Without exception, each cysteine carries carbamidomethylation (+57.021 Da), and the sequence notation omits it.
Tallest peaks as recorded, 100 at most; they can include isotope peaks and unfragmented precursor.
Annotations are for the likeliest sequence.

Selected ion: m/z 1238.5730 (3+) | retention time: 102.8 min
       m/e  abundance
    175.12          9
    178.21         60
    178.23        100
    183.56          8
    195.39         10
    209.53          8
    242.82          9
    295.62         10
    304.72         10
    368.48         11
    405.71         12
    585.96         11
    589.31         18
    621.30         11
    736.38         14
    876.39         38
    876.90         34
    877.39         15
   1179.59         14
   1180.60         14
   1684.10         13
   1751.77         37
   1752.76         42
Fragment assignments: [(175.12, "y1 +R"), (589.31, "y5"), (736.38, "y6 +F"), (1179.59, "y10"), (1751.77, "y15"), (876.39, "y15^2"), (876.90, "y15^2 iso1"), (877.39, "y15^2 iso2"), (1180.60, "y10 iso1")]
Peptide call: LCK[GG]DGTWTTVLVDDMLPCDEAGCLLFSQAQR
How sure: weak, 60%
Competing matches: something else (weak, 40%)

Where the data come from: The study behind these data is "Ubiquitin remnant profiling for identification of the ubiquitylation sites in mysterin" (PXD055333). This sample is of Homo sapiens origin. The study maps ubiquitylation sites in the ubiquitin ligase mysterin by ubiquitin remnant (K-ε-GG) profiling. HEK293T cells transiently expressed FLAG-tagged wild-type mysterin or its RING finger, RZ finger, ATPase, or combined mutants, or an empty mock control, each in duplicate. Sample details: strain: HEK293T; material: cells; genotype: mysterin RING finger mutant (H4014N) overexpression; extract: K-ε-GG ubiquitin remnant peptide enrichment. The digestion used trypsin. Instrument = Orbitrap Fusion Lumos; fragmentation = HCD.